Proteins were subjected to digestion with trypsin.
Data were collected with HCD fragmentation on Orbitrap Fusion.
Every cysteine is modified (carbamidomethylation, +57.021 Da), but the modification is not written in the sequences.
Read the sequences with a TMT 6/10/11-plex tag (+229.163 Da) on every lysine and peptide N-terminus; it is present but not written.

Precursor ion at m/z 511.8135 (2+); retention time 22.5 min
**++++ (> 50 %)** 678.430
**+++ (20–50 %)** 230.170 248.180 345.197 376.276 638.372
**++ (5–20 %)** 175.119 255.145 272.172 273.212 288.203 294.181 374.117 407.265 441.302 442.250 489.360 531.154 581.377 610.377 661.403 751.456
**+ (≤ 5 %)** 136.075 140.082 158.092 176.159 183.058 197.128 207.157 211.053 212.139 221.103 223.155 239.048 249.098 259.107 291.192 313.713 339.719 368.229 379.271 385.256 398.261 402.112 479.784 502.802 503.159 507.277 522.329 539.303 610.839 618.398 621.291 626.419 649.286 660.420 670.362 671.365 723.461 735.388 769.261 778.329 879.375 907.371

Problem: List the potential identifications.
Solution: {"DPPVLPR": 0.99}

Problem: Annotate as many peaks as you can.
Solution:
158.092 → y1-NH3
175.119 → y1
197.128 → int. PV
230.170 → intact tag
255.145 → y2-NH3
272.172 → y2
291.192 → y5^2
294.181 → int. PPV
339.719 → y6^2
345.197 → b1
368.229 → y3-NH3
385.256 → y3
407.265 → int. PPVL
442.250 → b2
539.303 → b3
581.377 → y5
610.377 → a4
638.372 → b4
661.403 → y6-NH3
678.430 → y6
723.461 → a5
751.456 → b5

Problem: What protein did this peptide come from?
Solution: NudC domain containing 3 (Nudcd3, A0A8I6A4I4), residues 166 to 172 (other genes whose proteins hold it: 1).

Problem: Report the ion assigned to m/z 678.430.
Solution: Assignment for m/z 678.430: y6, i.e. the last 6 residues (PPVLPR), charge 1+.